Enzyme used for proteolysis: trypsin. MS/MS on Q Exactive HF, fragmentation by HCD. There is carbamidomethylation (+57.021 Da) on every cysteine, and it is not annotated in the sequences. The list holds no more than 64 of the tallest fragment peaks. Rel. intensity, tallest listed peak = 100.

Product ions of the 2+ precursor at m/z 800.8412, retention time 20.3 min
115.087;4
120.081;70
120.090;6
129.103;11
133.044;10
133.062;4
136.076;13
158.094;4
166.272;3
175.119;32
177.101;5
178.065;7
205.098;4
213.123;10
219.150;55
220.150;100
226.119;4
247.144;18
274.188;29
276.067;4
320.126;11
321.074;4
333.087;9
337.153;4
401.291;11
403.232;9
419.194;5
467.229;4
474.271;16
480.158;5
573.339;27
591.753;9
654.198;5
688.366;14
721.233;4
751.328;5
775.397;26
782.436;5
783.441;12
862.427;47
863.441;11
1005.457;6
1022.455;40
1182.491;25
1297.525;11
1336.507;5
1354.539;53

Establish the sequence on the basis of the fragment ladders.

The precursor appears at m/z 800.8412 with charge 2+; its neutral mass is 1599.668 Da.

y ladder, starting at 19.018 for water plus a proton, read from the C-terminus:
y1 175.119: +156.101 = R
y2 274.188: +99.069 = V
y3 403.232: +129.044 = E
y4 474.271: +71.039 = A
y5 573.339: +99.068 = V
y6 688.366: +115.027 = D
y7 775.397: +87.031 = S
y8 862.427: +87.030 = S
y9 1022.455: +160.028 = C(+57.02)
y10 1182.491: +160.036 = C(+57.02)
y11 1297.525: +115.034 = D
y12 1354.539: +57.014 = G
Interval from the last y ion to the full peptide (MH+): 246.14 = a gap (could be F + V, in either order)

Series: b; read from: N-terminus; start: a proton (1.007):
b2 247.144: +246.137 = a gap (could be F + V, in either order)
b4 419.194: +172.050 = a gap (could be D + G, in either order)

That gives [246.137 Da]GDCCSSDVAEVR; these steps do not settle the rest.

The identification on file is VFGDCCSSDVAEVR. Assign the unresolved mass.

VF accounts for the 246.137 gap (calc. 246.137).
The whole peptide comes to 1599.666 Da, against 1599.668 measured.

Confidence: near certain, 99%
Fragment assignments: 120.08 = immonium F; 133.04 = immonium C(cam); 158.09 = y1-NH3; 175.12 = y1; 177.10 = int(FG-CO); 205.10 = int(FG); 219.15 = a2; 247.14 = b2; 274.19 = y2; 276.07 = int(DC); 320.13 = int(FGD); 333.09 = int(GDC); 403.23 = y3; 419.19 = b4; 474.27 = y4; 480.16 = int(FGDC); 573.34 = y5; 591.75 = y10++; 688.37 = y6; 775.40 = y7; 862.43 = y8; 1022.46 = y9; 1182.49 = y10; 1297.53 = y11; 1354.54 = y12